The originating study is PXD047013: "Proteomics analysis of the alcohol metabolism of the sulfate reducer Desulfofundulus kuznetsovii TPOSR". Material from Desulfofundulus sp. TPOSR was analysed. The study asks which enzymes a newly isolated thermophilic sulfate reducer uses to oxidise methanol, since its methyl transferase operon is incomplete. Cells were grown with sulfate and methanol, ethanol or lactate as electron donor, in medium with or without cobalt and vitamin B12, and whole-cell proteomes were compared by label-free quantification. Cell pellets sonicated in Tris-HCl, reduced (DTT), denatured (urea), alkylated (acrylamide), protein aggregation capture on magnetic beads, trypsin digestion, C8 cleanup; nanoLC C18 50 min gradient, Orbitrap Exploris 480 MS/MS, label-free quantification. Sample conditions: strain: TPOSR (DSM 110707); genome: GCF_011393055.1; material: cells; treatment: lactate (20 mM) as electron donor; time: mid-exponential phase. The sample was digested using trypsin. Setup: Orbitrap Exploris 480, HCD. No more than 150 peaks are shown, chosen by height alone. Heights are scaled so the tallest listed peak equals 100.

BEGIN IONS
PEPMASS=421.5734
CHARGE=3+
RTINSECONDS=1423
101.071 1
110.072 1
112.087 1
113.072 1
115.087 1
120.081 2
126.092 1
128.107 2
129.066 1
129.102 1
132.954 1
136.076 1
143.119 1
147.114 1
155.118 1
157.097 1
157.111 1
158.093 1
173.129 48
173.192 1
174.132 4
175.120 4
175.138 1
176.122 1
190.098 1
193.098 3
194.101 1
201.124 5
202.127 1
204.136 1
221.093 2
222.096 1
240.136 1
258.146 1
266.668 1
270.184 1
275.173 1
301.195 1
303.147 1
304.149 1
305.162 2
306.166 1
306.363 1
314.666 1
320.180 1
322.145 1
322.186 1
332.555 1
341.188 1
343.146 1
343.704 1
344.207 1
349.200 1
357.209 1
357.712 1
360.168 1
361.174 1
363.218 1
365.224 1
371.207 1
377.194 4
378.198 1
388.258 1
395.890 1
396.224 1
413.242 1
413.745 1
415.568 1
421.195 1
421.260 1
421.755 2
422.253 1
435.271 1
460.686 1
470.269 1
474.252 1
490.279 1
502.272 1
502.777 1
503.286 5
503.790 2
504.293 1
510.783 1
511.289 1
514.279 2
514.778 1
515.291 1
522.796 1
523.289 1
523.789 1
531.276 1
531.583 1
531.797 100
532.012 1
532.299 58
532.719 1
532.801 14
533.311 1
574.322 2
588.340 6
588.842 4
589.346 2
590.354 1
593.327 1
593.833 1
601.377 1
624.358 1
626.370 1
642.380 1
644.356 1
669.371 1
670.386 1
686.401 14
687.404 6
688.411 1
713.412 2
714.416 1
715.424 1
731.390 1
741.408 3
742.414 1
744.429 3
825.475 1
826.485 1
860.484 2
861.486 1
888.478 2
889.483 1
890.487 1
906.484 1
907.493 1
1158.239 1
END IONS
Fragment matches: 112.087 R-NH3 immonium, 120.081 F immonium, 136.076 Y immonium, 157.111 y1-H2O, 158.093 y1-NH3, 173.129 a2, 174.132 a2 13C, 175.120 y1, 176.122 y1 13C, 193.098 internal-GY-CO, 194.101 internal-GY-CO 13C, 201.124 b2, 202.127 b2 13C, 221.093 internal-GY, 222.096 internal-GY 13C, 240.136 b3-H2O, 258.146 b3, 266.668 y4(2+), 305.162 y2-NH3, 306.166 y2-NH3 13C, 322.186 y2, 343.704 y6(2+), 344.207 y6(2+) 13C, 377.194 internal-GYR, 378.198 internal-GYR 13C, 413.242 y7-NH3(2+), 413.745 y7-NH3(2+) 13C, 415.568 prec-H2O(3+), 435.271 y3, 490.279 internal-LGYR, 503.286 y8(2+), 503.790 y8(2+) 13C, 504.293 y8(2+) 13C2, 523.289 y9-NH3(2+), 523.789 y9-NH3(2+) 13C, 531.797 y9(2+), 532.299 y9(2+) 13C, 532.801 y9(2+) 13C2, 588.340 y10(2+), 588.842 y10(2+) 13C, 589.346 y10(2+) 13C2, 669.371 y6-NH3, 686.401 y6, 731.390 b7, 825.475 y7-NH3, 826.485 y7-NH3 13C
Top hit: SLGYRPGPIFR
Reliability: 0.99
Lower-ranked matches: none
Chemical formula: C59H91N17O14 | Monoisotopic mass: 1261.6931 Da | Matched intensity: 84% | Bonds covered: 8 of 10 | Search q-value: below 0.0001 | Measured neutral mass: 1261.698 Da | Order not fixed by the main ion series: Y4-R5, P6-G7
Probable second peptide in the scan: VGLADLAGK [z=2] - 147.114 y1, 157.097 b2, 204.136 y2, 270.184 b3, 275.173 y3, 388.258 y4, 574.322 y6, 687.404 y7, 744.429 y8